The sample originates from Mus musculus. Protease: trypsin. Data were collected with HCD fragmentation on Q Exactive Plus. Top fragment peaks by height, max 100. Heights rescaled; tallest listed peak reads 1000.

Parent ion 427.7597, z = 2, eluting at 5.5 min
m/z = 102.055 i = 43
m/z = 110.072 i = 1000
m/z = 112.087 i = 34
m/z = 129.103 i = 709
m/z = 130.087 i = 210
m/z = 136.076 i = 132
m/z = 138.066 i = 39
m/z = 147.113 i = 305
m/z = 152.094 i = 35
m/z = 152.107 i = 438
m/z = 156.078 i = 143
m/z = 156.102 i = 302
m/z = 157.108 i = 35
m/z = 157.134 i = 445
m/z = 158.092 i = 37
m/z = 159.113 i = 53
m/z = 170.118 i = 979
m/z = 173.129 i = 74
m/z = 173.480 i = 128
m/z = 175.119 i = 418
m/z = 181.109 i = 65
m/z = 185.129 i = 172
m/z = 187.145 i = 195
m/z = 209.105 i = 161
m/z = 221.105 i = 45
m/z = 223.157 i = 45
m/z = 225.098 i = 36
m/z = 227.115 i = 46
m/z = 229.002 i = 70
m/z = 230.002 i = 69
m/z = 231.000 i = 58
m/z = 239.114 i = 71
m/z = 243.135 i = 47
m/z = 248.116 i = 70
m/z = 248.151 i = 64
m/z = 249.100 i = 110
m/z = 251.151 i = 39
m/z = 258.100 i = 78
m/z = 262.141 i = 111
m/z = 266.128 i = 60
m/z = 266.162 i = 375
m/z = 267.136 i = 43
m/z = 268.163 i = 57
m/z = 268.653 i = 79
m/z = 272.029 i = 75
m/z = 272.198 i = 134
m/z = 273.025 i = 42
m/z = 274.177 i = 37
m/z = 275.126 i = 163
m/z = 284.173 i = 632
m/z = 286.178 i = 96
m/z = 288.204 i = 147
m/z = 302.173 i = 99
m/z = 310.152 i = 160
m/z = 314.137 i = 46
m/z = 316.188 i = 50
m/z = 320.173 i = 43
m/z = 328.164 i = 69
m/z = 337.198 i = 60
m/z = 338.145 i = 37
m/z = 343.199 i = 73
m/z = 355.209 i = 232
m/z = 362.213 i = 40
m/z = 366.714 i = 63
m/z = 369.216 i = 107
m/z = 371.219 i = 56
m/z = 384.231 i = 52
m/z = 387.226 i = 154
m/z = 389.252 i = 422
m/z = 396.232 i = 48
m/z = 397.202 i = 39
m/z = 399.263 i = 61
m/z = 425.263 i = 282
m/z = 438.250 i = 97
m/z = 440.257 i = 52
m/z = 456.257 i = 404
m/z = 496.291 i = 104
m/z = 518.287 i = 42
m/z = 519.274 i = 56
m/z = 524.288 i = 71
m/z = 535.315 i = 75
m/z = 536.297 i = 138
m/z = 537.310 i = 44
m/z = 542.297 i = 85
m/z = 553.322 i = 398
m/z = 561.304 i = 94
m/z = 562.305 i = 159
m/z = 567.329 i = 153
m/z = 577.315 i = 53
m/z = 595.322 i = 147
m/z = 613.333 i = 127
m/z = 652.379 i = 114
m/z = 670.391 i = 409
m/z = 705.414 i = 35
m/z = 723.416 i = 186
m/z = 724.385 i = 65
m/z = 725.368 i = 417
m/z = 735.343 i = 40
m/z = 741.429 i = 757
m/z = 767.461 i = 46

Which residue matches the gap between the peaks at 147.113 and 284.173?
The gap amounts to 137.060; the matching residue is histidine (H) at residue mass 137.059.

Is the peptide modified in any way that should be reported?
Yes, list hydroxyisobutyrylation on K3.

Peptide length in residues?
7 residues long.

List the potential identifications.
IAK[+86.0368]TAHK [fairly high, 90%]

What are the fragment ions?
imm H	110.072
y1-H2O	129.103
y1-NH3	130.087
y1	147.113
a2	157.134
b2	185.129
y2-H2O	266.162
y2	284.173
b5^2+	286.178
internal TAH	310.152
y3-H2O	337.198
y3	355.209
y6-H2O^2+	362.213
internal AK[+86.0368]T-H2O	369.216
y6^2+	371.219
internal AK[+86.0368]T	387.226
b3	399.263
y4-H2O	438.250
y4	456.257
internal K[+86.0368]TAH	524.288
y5-H2O	652.379
y5	670.391
y6-H2O	723.416
y6	741.429

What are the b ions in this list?
b2, b3 and b5.

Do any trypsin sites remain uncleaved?
None present.

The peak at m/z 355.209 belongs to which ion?
What appears at m/z 355.209 is y3, namely the last 3 residues (AHK), charge 1+.